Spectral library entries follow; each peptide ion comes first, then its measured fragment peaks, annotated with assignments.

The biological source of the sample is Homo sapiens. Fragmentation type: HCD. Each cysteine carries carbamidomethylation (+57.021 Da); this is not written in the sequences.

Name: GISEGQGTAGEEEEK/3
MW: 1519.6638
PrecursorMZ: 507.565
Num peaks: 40
102.06 112 imm. E
110.07 373
120.08 214
129.10 203 y1-H2O
130.09 125 y1-NH3
136.08 38
143.12 999 a2
147.11 163 y1
171.11 261 b2
186.09 43 internal GQ
187.07 83 internal EG
187.11 158
189.09 155 internal SE-CO
204.13 209
217.08 219 internal SE
235.11 44
245.11 71
251.10 41
252.11 104
258.14 126 b3
263.10 71
276.16 95 y2
303.20 202
387.19 100 b4
405.20 37 y3
466.20 40 y9-H2O++
498.23 90
534.24 104 y4
558.74 81 y11-H2O++
663.28 41 y5
710.28 181
711.27 74
720.31 405 y6
791.34 247 y7
792.34 42
801.34 104
865.39 66
875.40 107
931.40 117 y9-H2O
949.41 145 y9
Confidence: 99%

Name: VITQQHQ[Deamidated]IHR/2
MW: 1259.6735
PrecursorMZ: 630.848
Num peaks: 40
120.08 19
129.10 17
171.15 188
175.12 70 y1
185.17 98 a2
187.07 152
199.15 219
201.13 156
205.08 118
213.16 68 b2
215.14 18
221.13 16
229.12 245
230.12 15
243.13 120
312.18 61 y2
314.17 999
318.17 70
328.19 110
342.20 20
358.16 202
399.26 203
415.19 15
425.26 26 y3
427.26 186
443.22 22
457.23 213
524.77 138 y8++
528.31 102
543.98 18
556.30 94
578.30 19
581.32 17 y9++
612.66 20
622.34 29 precursor-NH3++
632.53 20
691.37 38 y5
819.43 118 y6
844.77 19
1048.53 139 y8
Confidence: 95%

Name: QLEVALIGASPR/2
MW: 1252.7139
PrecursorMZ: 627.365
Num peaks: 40
110.07 113
120.08 397
129.10 158
136.08 389
159.09 100
175.12 192 y1
196.14 199
197.13 218
214.15 241 a2
224.14 198 b2-H2O
225.12 180 b2-NH3
234.14 137
235.11 156
242.15 179 b2
249.16 286
255.15 162 y2-NH3
263.10 145
272.17 106 y2
341.22 365
353.18 191 b3-H2O
354.17 221 b3-NH3
371.19 209 b3
425.24 104
430.24 123 y4
453.23 282 b4-NH3
487.26 999 y5
524.27 294 b5-NH3
600.35 578 y6
618.36 481 precursor-H2O++
710.38 130
713.43 619 y7
784.47 918 y8
809.45 149
880.49 212
883.54 462 y9
952.51 118
977.49 111
994.55 168
1012.58 709 y10
1022.53 101
Confidence: 99%